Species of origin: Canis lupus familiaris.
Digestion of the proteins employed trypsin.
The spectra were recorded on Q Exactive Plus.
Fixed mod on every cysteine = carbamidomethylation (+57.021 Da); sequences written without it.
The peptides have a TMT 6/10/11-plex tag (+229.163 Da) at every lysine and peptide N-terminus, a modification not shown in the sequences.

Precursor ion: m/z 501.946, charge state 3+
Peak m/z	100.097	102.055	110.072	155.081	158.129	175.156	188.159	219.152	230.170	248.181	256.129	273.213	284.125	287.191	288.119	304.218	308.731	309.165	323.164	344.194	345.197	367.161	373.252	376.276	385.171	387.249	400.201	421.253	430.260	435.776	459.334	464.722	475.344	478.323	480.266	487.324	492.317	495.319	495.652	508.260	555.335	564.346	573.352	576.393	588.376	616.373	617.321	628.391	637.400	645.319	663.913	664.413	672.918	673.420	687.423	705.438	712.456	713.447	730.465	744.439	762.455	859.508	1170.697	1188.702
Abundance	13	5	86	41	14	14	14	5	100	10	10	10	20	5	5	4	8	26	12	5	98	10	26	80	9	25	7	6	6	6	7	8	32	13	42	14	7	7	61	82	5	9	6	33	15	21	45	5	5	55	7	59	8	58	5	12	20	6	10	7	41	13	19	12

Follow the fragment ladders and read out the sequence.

Neutral mass 1502.816 Da (precursor m/z 501.946, 3+).

y fragments, read from the C-terminus, starting with one water and one proton (19.018):
y1 376.276: +357.258 = K(+229.16)
y2 475.344: +99.068 = V
y3 576.393: +101.049 = T
y4 705.438: +129.045 = E
y5 762.455: +57.017 = G
y6 859.508: +97.053 = P
Between the last y ion and the whole peptide (MH+): 644.32 = a gap, not read here

b ladder, starting at 1.007 for a proton, read from the N-terminus:
b1 345.197: +344.190 = D with the terminal +229.16
b2 508.260: +163.063 = Y
b3 645.319: +137.059 = H

The matching peptide is DYHPGETVK; 1502.813 Da is its calculated mass.

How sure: high
Peak labels: 376.276 y1; 475.344 y2; 576.393 y3; 705.438 y4; 762.455 y5; 859.508 y6; 430.260 y6++; 345.197 b1; 508.260 b2; 645.319 b3; 323.164 b3++; 400.201 b5++; 464.722 b6++; 687.423 y4-H2O; 744.439 y5-H2O; 421.253 y6-H2O++; 480.266 a2; 617.321 a3; 155.081 int PG; 284.125 int PGE; 288.119 int GET; 385.171 int PGET; 102.055 Imm-E; 110.072 Imm-H; 230.170 cleaved tag